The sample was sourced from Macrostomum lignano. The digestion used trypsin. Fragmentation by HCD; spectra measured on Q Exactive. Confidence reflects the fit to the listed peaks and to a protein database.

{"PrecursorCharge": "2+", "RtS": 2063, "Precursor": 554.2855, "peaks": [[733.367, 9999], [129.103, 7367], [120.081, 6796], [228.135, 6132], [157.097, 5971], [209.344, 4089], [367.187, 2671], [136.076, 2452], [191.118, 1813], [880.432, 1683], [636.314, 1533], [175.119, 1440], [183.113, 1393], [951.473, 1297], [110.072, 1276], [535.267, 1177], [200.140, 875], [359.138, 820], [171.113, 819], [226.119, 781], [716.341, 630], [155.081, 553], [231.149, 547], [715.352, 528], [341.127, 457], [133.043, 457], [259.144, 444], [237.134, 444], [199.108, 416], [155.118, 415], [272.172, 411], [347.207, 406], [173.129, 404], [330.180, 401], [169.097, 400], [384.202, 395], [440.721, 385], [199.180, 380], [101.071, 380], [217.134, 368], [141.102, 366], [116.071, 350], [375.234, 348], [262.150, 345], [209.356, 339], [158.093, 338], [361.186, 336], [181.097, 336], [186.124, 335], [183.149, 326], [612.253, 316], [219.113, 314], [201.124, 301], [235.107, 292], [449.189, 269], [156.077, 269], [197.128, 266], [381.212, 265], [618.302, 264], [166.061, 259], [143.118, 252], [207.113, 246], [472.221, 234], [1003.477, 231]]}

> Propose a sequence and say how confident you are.
GVAFPTC(cam)ISR [high]

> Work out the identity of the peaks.
F immonium (120.081) | a2 (129.103) | C(cam) immonium (133.043) | int. VA-CO (143.118) | b2 (157.097) | y1-NH3 (158.093) | int. VA (171.113) | int. IS-CO (173.129) | y1 (175.119) | int. PT-H2O (181.097) | int. IS-H2O (183.113) | int. AF-CO (191.118) | int. PT (199.108) | a3 (200.140) | int. IS (201.124) | int. AF (219.113) | b3 (228.135) | y2 (262.150) | int. PTC(cam)-H2O (341.127) | int. PTC(cam) (359.138) | y6^2 (367.187) | y3 (375.234) | y7^2 (440.721) | int. PTC(cam)I (472.221) | y4 (535.267) | y5-H2O (618.302) | y5 (636.314) | y6-H2O (715.352) | y6-NH3 (716.341) | y6 (733.367) | y7 (880.432) | y8 (951.473)

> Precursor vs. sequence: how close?
Compared with the calculated m/z (554.2844), the error amounts to +2.0 ppm.

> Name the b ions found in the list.
b2 and b3.